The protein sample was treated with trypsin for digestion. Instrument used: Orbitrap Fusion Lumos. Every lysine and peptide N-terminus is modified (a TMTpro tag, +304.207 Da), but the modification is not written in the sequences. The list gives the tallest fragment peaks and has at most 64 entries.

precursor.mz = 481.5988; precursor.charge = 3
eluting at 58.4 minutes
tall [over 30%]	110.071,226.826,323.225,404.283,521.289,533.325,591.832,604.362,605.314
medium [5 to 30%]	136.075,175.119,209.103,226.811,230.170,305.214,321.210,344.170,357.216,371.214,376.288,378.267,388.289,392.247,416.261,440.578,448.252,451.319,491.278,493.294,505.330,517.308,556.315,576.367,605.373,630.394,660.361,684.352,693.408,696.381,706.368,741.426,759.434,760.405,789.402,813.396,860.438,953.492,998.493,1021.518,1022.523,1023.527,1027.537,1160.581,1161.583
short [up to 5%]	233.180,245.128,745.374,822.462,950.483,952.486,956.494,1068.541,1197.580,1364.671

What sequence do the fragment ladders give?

The precursor is at m/z 481.5988, its charge is 3+, and its neutral mass is 1441.775 Da.

y ions, from the C-terminus, starting at water plus a proton (19.018):
y1 175.119: +156.101 = R
y3 416.261: +241.142 = a gap consistent with L/I + Q
y4 517.308: +101.047 = T
y5 630.394: +113.086 = L/I
y6 759.434: +129.040 = E
The whole peptide (MH+) lies 683.35 above the last y ion, matching a gap (residues unknown)

b series, N-terminal residue first, counted from a proton (1.007):
b1 392.247: +391.240 = S with the terminal +304.21
b2 521.289: +129.042 = E
b3 684.352: +163.063 = Y
b4 813.396: +129.044 = E
b6 1027.537: +214.141 = a gap consistent with L/I + T
MH+ minus water minus the last b ion: 397.23 = a gap (residues unknown)

Result: SEYELT[gap 241.142]R, incomplete where a mass is shown. L stands for leucine or isoleucine, which have the same mass.

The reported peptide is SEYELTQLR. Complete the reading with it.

Gap 241.142 -> QL (241.143)
Calculated mass 1441.774 Da; observed 1441.775 Da.

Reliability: near certain, 99%
Marked peaks: 136.075 immonium Y | 175.119 y1 | 305.214 tag ion | 371.214 y6-H2O++ | 392.247 b1 | 416.261 y3 | 493.294 a2 | 517.308 y4 | 521.289 b2 | 630.394 y5 | 684.352 b3 | 741.426 y6-H2O | 759.434 y6 | 813.396 b4 | 1027.537 b6